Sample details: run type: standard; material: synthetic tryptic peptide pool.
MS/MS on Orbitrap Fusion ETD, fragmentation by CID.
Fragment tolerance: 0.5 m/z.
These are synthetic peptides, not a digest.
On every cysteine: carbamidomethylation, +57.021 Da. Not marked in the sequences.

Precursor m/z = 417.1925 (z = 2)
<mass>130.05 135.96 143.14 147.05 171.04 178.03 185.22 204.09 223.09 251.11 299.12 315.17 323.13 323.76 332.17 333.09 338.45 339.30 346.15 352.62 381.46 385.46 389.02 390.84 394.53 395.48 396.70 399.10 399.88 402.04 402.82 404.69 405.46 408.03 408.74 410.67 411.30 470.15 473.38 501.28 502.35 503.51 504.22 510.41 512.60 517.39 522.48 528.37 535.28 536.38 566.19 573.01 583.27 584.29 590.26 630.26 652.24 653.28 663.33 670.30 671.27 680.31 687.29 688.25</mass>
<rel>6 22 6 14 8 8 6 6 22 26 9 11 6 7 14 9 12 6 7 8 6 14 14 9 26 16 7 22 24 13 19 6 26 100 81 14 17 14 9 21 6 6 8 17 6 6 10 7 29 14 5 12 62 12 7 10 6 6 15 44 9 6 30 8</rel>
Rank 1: YSIHEGQ
Confidence: 0.99
Molecular formula: C36H52N10O13
Calculated mass: 832.3715 Da
Observed mass: 832.370 Da
Cleavage: one end was not made by the enzyme
Stretches of unproven order: none
Fragment matches:
408.03  prec-H2O++
583.27  y5
670.30  y6
687.29  b6
251.11  b2
223.09  a2
501.28  b4
470.15  y4
147.05  y1
584.29  y5 iso1
630.26  b5
333.09  y3
671.27  y6 iso1
688.25  b6 iso1
346.15  b3-H2O
653.28  y6-NH3
130.05  y1-NH3
204.09  y2
502.35  b4 iso1
652.24  y6-H2O
566.19  y5-NH3